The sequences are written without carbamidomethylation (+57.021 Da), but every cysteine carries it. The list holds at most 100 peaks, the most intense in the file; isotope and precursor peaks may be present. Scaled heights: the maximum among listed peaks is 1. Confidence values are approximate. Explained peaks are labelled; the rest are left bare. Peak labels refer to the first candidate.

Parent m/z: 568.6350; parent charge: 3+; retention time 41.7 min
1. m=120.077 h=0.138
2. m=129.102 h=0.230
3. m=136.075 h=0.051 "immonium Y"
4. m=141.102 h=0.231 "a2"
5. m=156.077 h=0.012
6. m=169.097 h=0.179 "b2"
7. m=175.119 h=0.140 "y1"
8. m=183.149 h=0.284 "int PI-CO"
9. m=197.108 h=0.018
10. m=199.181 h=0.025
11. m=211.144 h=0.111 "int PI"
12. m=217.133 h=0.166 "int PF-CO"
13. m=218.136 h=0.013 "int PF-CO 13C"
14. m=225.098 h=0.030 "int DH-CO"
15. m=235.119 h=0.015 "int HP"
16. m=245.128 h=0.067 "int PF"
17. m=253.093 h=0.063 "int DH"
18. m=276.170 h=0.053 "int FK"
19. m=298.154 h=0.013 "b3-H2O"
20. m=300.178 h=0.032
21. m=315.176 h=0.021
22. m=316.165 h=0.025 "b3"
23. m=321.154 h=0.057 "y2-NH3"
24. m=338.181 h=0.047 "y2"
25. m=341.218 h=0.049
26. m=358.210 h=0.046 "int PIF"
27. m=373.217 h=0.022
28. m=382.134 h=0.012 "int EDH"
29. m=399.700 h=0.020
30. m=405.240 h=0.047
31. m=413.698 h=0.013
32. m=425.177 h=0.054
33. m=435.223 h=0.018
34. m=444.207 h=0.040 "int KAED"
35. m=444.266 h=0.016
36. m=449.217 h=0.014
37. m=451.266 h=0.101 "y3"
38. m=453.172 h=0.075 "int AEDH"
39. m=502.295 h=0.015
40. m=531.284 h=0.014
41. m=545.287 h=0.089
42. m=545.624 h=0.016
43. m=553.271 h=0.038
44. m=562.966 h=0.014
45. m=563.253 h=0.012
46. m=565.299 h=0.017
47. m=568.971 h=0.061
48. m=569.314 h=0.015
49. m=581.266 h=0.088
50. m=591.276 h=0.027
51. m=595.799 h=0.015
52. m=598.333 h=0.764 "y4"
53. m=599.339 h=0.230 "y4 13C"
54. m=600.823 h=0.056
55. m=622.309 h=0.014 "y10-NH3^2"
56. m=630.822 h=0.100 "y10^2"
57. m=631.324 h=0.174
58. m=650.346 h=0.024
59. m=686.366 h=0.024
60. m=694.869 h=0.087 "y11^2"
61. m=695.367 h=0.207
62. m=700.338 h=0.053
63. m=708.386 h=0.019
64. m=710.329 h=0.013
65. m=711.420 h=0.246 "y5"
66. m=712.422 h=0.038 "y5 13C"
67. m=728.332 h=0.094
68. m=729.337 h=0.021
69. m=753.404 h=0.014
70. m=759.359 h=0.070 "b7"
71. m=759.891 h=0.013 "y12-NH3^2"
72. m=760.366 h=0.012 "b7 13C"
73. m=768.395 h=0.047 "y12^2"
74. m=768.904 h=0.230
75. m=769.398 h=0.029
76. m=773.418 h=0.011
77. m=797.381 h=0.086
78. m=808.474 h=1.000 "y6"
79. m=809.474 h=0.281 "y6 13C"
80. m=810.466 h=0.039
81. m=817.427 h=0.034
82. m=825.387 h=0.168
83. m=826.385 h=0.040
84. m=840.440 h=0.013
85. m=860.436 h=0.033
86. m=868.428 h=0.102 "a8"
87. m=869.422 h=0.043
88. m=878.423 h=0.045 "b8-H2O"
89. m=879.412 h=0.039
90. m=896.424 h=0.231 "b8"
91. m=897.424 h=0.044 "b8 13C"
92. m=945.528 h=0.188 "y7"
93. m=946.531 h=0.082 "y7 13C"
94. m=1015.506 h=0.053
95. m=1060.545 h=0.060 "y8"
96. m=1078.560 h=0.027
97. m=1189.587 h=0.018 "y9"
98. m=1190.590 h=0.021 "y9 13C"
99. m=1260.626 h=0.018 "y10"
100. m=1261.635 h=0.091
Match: APFKAEDHPIFIYR
Confidence in the match: 0.99
PTMs: none; Monoisotopic mass: 1702.8831 Da; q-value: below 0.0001; Neutral mass: 1702.883 Da; Order taken from the database: A1-P2

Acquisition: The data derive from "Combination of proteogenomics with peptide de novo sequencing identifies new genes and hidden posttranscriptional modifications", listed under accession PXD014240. Origin (species): Sordaria macrospora. Peptides were generated by digestion with trypsin.